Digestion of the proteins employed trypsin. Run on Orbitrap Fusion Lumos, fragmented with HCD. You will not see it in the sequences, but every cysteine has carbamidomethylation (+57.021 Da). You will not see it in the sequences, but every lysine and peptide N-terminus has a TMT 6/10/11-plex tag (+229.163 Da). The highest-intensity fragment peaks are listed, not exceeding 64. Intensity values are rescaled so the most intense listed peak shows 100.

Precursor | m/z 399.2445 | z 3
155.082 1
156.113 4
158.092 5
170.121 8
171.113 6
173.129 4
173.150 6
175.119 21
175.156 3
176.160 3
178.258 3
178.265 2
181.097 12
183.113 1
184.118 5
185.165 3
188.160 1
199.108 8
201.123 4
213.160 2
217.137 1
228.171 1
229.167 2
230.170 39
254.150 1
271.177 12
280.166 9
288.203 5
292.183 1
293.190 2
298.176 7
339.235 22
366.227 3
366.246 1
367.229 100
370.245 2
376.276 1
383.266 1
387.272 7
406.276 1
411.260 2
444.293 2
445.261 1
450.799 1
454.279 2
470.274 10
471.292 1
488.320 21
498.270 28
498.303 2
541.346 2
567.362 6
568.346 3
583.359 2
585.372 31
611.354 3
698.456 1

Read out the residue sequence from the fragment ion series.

The precursor ion (m/z 399.2445, charge 3+) has a neutral mass of 1194.712 Da.

We read the y series from the C-terminus, starting from water plus a proton (19.018):
y1 175.119: +156.101 = R
y2 288.203: +113.084 = L/I
y3 387.272: +99.069 = V
y4 488.320: +101.048 = T
y5 585.372: +97.052 = P
y6 698.456: +113.084 = L/I
Difference between MH+ and the last y ion: 497.26 = a gap that could be H + M, after taking off the terminal +229.16

b-ion series, N-terminus onward, starting at 1.007 (a proton):
b1 367.229: +366.222 = H with the terminal +229.16
b2 498.270: +131.041 = M
b3 611.354: +113.084 = L/I

This spectrum was matched to HMLPTVLR, which has a computed mass of 1194.711 Da. Caveat: nothing in these steps tells L from I.

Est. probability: 0.99
Peaks accounted for:
158.092	y1-NH3
171.113	PT-CO internal
173.129	TV-CO internal
175.119	y1
181.097	PT-H2O internal
183.113	TV-H2O internal
184.118	b1++
185.165	VL-CO internal
199.108	PT internal
201.123	TV internal
213.160	VL internal
230.170	whole tag
271.177	y2-NH3
280.166	PTV-H2O internal
288.203	y2
293.190	y5++
298.176	PTV internal
339.235	a1
367.229	b1
370.245	y3-NH3
387.272	y3
411.260	LPTV internal
470.274	a2
471.292	y4-NH3
488.320	y4
498.270	b2
567.362	y5-H2O
568.346	y5-NH3
583.359	a3
585.372	y5
611.354	b3
698.456	y6